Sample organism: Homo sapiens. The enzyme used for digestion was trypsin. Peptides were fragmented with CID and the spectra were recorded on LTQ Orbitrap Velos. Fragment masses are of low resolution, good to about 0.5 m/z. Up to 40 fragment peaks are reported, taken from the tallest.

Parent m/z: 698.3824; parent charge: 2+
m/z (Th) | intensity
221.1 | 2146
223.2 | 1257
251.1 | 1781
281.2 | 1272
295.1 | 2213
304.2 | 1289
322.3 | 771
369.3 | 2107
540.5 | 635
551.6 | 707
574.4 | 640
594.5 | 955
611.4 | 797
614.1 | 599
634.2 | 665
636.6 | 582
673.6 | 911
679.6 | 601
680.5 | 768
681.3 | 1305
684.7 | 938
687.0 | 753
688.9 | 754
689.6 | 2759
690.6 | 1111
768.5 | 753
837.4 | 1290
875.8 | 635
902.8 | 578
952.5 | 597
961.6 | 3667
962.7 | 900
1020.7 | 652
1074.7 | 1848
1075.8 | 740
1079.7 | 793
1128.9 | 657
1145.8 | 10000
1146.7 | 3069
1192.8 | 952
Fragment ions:
| m/z | ion |
|---|---|
| 673.6 | y6 |
| 961.6 | y9 +SNS |
| 1074.7 | y10 +I |
| 1145.8 | y11 +A |
| 251.1 | b2 +HI |
| 322.3 | b3 +A |
| 636.6 | b6 +ISN |
| 1079.7 | b10 |
| 540.5 | b10++ |
| 1192.8 | b11 +L |
| 304.2 | b3-H2O |
| 223.2 | a2 |
| 689.6 | prec-H2O++ |
| 962.7 | y9 M+1 |
| 1075.8 | y10 M+1 |
| 1146.7 | y11 M+1 |
Call: HIAISNSENLLGK - very high, 99%
Modified residues: none
Backbone bonds with an ion: 7 of 12
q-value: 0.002